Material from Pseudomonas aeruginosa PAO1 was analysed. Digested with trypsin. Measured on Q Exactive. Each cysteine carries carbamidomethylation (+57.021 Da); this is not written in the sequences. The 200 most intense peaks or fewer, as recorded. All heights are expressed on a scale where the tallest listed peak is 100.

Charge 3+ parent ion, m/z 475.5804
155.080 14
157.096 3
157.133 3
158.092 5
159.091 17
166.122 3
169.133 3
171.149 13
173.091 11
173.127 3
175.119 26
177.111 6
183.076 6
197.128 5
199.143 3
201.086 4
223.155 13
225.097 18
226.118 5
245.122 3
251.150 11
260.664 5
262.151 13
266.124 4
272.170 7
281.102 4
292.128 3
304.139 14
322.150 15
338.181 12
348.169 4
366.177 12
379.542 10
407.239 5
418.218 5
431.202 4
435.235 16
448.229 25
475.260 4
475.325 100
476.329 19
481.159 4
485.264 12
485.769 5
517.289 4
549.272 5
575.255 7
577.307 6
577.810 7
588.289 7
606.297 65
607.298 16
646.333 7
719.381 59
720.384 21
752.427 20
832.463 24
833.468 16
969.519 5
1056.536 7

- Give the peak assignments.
  175.119 y1 +R
262.151 y2 +S
448.229 y3 +W
549.272 y4 +T
606.297 y5 +G
719.381 y6 +L
832.463 y7 +L
969.519 y8 +H
485.264 y8(2+)
577.307 y10(2+) +PS
201.086 b2 +EA
158.092 y1-NH3
245.122 y2-NH3
431.202 y3-NH3
588.289 y5-H2O
183.076 b2-H2O
575.255 b6-H2O
173.091 a2
223.155 HL-CO internal
225.097 SH internal
251.150 HL internal
304.139 PSH-H2O internal
322.150 PSH internal
338.181 SHL internal
435.235 PSHL internal
159.091 immonium W
485.769 y8(2+) 13C
577.810 y10(2+) 13C
607.298 y5 13C
720.384 y6 13C
833.468 y7 13C

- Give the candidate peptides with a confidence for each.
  {"EAAPSHLLGTWSR": 0.99}

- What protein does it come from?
  Lipoprotein (PA3698, Q9HXU2), residues 30 to 42.

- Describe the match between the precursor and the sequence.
  The theoretical value, m/z 475.5809, yields a relative error of -1.0 ppm.